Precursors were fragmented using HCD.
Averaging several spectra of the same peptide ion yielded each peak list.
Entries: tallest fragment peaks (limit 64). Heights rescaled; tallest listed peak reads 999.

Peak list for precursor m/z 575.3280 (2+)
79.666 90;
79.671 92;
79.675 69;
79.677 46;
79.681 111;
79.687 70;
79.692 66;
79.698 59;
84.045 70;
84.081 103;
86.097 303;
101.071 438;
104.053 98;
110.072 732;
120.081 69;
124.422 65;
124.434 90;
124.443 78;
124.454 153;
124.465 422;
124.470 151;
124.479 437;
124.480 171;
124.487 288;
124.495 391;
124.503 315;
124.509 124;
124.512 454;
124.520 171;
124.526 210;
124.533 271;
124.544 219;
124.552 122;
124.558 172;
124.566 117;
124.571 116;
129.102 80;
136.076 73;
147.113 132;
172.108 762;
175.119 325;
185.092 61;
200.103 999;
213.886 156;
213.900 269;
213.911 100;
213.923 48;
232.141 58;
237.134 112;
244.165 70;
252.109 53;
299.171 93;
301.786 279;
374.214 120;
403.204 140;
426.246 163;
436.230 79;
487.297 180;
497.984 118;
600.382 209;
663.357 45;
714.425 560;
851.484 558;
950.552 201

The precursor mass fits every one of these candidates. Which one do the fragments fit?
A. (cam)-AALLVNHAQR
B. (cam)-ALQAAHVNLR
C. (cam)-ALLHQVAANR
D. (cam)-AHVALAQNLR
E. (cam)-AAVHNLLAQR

E = (cam)-AAVHNLLAQR.

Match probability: 99%
Explained peaks: 84.05 -> immonium Q-NH3, 86.10 -> immonium L/I, 101.07 -> a1, 110.07 -> immonium H, 172.11 -> a2, 175.12 -> y1, 200.10 -> b2, 237.13 -> internal VH, 252.11 -> internal HN, 299.17 -> b3, 374.21 -> y3, 426.25 -> y7++, 436.23 -> b4, 487.30 -> y4, 600.38 -> y5, 663.36 -> b6, 714.43 -> y6, 851.48 -> y7, 950.55 -> y8